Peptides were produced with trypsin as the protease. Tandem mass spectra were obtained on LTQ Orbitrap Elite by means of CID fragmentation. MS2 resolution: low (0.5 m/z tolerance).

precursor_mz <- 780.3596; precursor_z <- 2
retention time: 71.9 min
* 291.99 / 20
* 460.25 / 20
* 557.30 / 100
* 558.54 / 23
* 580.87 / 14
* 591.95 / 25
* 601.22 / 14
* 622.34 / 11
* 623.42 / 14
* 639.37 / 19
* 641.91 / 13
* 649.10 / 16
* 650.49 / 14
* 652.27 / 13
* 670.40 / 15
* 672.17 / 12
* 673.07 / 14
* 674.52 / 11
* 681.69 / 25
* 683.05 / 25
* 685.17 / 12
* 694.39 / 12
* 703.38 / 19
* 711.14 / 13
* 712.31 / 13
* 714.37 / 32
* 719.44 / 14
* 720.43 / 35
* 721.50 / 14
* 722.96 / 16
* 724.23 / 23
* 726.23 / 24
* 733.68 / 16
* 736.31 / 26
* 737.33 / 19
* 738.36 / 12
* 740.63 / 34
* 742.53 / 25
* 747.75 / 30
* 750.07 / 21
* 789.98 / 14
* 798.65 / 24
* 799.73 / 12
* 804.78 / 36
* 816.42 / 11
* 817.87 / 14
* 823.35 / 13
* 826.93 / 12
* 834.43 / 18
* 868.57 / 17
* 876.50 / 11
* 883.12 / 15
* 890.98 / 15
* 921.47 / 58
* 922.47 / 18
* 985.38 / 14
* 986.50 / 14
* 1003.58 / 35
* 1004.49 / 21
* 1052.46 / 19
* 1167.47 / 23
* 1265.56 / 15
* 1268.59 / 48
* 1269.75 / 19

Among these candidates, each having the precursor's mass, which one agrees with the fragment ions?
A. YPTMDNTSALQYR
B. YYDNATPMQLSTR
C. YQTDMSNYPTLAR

Answer: C

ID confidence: 0.99
Explained peaks:
- y4, 460.25
- y5, 557.30
- y6, 720.43
- y7, 834.43
- y8, 921.47
- y9, 1052.46
- y10, 1167.47
- y11, 1268.59
- b2, 291.99
- b5, 639.37
- b6, 726.23
- y6-NH3, 703.38
- y7-H2O, 816.42
- b7-NH3, 823.35
- b8-H2O, 985.38
- y6 iso1, 721.50
- y8 iso1, 922.47
- y11 iso1, 1269.75